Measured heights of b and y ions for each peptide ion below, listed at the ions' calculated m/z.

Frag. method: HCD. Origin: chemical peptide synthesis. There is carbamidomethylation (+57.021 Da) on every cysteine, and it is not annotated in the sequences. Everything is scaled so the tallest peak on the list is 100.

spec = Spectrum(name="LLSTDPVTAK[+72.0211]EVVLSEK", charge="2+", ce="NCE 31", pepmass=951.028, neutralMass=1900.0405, mz_values=[147.113,227.175,276.155,314.207,363.187,415.255,476.271,530.282,575.340,588.330,614.327,627.335,637.864,674.408,686.390,726.403,743.904,803.451,827.451,837.943,898.488,1003.567,1074.604,1098.604,1175.652,1227.647,1274.720,1371.773,1425.784,1486.800,1587.848,1674.880,1787.964], intensity_values=[12.7,94.7,7.3,29.9,41.2,0.9,29.5,26.9,21.4,5.4,0.7,1.2,1.1,15.8,34.7,8.6,2.6,19.4,4.8,0.3,4.0,23.3,35.7,0.2,61.9,2.1,12.4,100.0,0.3,20.7,9.9,12.0,0.2], ann=["y1","b2","y2","b3","y3","b4","y4","b5","y5","y10++","b11++","b6","y11++","y6","y12++","b7","y13++","y7","b8","y15++","b9","y8","y9","b10","y10","b11","y11","y12","b13","y13","y14","y15","y16"])

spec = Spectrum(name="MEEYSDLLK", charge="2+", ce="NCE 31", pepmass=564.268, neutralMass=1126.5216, mz_values=[147.113,260.197,261.090,369.705,373.281,390.133,434.227,488.308,498.748,553.196,575.340,738.403,755.255,867.446,996.488], intensity_values=[56.0,20.1,81.8,0.9,16.6,24.2,0.7,8.8,1.6,0.5,32.8,48.1,3.5,100.0,73.6], ann=["y1","y2","b2","y6++","y3","b3","y7++","y4","y8++","b4","y5","y6","b6","y7","y8"])

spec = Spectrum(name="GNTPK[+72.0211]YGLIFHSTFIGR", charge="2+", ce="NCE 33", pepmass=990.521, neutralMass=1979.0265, mz_values=[172.072,175.119,232.140,680.373,817.432,964.500,1077.584,1247.690,1410.753], intensity_values=[36.1,100.0,28.1,30.3,28.5,75.8,40.1,70.5,36.8], ann=["b2","y1","y2","y6","y7","y8","y9","y11","y12"])

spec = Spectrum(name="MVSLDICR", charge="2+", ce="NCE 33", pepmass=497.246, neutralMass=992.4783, mz_values=[175.119,231.116,318.148,335.150,448.234,563.261,676.345,763.377,862.445], intensity_values=[12.5,13.5,3.4,2.8,22.7,17.5,11.7,100.0,15.8], ann=["y1","b2","b3","y2","y3","y4","y5","y6","y7"])

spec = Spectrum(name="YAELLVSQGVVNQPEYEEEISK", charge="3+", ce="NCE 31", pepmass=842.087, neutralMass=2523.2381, mz_values=[147.113,234.145,235.108,347.229,364.150,476.271,477.234,562.261,590.318,605.314,683.312,689.387,734.357,776.419,897.420,904.477,961.499,1024.513,1026.463,1060.567,1123.515,1145.576,1159.636,1251.574,1365.617,1401.737,1464.685,1620.775,1627.833], intensity_values=[21.2,25.5,40.5,11.7,42.9,7.2,35.2,33.4,27.6,20.2,3.7,22.9,22.9,5.8,21.8,5.4,12.8,0.6,7.5,4.9,100.0,1.7,2.3,4.0,10.2,1.0,4.4,1.2,1.1], ann=["y1","y2","b2","y3","b3","y4","b4","y9++","b5","y5","y11++","b6","y6","b7","y7","b8","b9","y18++","y8","b10","y9","y20++","b11","y10","y11","b13","y12","y14","b15"])

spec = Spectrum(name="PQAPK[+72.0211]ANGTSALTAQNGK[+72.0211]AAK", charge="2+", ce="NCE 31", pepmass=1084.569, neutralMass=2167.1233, mz_values=[147.113,218.150,226.119,289.187,297.156,394.208,489.303,546.325,594.325,616.336,660.367,665.362,695.370,779.405,788.426,836.426,840.421,859.463,887.968,936.495,960.511,972.013,1024.506,1036.043,1073.595,1095.543,1144.632,1208.627,1231.664,1309.675,1332.712,1380.712,1389.733,1503.776,1508.770,1574.813,1622.813,1679.835,1871.982,1879.951,1943.019,1950.988], intensity_values=[14.2,7.2,76.4,24.4,90.0,5.5,6.8,17.1,27.8,2.5,16.3,33.4,1.4,25.6,8.6,1.7,3.0,27.2,0.6,100.0,31.8,37.7,2.8,3.2,12.8,4.2,4.8,7.1,16.2,0.6,6.1,3.3,23.5,35.3,3.2,23.5,3.7,1.5,7.7,1.6,4.5,1.9], ann=["y1","y2","b2","y3","b3","b4","y4","y5","b5","y12++","y6","b6","y14++","b7","y7","b8","b17++","y8","y17++","y18++","y9","y19++","b10","y20++","y10","b11","y11","b12","y12","b13","y13","b14","y14","y15","b15","y16","b16","b17","y18","b18","y19","b19"])

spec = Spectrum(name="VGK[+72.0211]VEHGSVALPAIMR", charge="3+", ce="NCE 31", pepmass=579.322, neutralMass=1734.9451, mz_values=[175.119,210.125,294.170,306.159,350.712,357.213,361.695,386.231,419.243,433.722,483.256,490.281,518.775,575.317,576.321,585.324,587.333,640.843,690.377,700.417,722.383,771.455,781.424,790.435,818.946,866.437,870.523,965.505,1014.576,1036.542,1149.626,1151.635,1280.678,1379.746], intensity_values=[28.2,0.3,37.5,4.2,5.8,9.1,2.3,0.9,9.1,4.7,6.9,15.3,4.2,0.8,10.1,0.6,100.0,0.3,1.7,10.0,3.6,18.2,0.9,4.1,17.2,8.4,3.3,7.8,4.7,28.8,6.7,1.4,0.2,0.7], ann=["y1","y3++","y5++","y2","y6++","b3","b6++","y7++","y3","b8++","b9++","y4","b10++","b11++","y11++","b5","y5","y12++","y13++","y6","b6","y7","b15++","y14++","y15++","b8","y8","b9","y10","b10","b11","y11","y12","y13"])

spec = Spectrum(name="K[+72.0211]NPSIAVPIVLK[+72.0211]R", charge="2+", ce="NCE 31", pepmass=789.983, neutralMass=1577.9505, mz_values=[175.119,315.166,375.235,399.266,412.219,440.250,484.319,488.319,496.792,499.251,546.327,587.388,632.903,683.372,700.472,797.524,896.593,967.630,1080.714,1167.746,1264.799,1378.842], intensity_values=[13.5,69.1,4.9,0.4,4.7,2.1,19.3,5.7,1.3,7.1,8.4,3.5,5.7,1.1,1.8,100.0,25.8,37.9,13.8,8.3,64.1,1.7], ann=["y1","b2","y2","y6++","b3","b8++","y8++","y3","b9++","b4","b10++","y4","y11++","b6","y5","y6","y7","y8","y9","y10","y11","y12"])

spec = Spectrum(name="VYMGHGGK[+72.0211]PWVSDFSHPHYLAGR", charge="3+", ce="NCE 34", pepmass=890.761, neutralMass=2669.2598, mz_values=[175.119,232.140,263.139,303.178,358.696,407.222,416.262,475.751,500.239,519.267,579.325,588.260,592.802,645.281,693.831,702.303,716.384,743.365,813.437,836.405,884.931,902.419,950.495,1037.528,1042.011,1110.540,1139.051,1184.596,1185.551,1284.619,1299.623,1386.655,1485.723,1486.678,1720.779,1768.855], intensity_values=[18.4,2.9,13.3,7.9,9.1,12.3,10.8,4.5,3.5,2.7,15.2,11.2,11.6,4.4,8.0,4.2,12.6,9.2,100.0,4.9,35.0,40.5,14.5,8.9,11.0,6.7,9.5,13.6,10.8,4.1,4.8,26.5,4.6,7.7,3.7,11.1], ann=["y1","y2","b2","y3","y6++","y7++","y4","y8++","b9++","y9++","y5","b5","y10++","b6","y12++","b7","y6","y13++","y7","y14++","y15++","b8","y8","y9","y18++","y19++","y20++","y10","b10","b11","y11","y12","y13","b13","b15","y15"])

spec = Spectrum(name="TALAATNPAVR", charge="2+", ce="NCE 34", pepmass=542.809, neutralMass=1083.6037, mz_values=[173.092,175.119,274.187,278.664,286.176,329.188,345.224,357.213,400.225,428.250,442.277,556.320,657.368,728.405,799.442,912.526,983.563], intensity_values=[53.1,19.6,1.1,1.0,25.3,1.1,1.5,6.5,0.7,1.2,25.5,16.8,46.4,79.5,100.0,34.0,2.3], ann=["b2","y1","y2","y5++","b3","y6++","y3","b4","y8++","b5","y4","y5","y6","y7","y8","y9","y10"])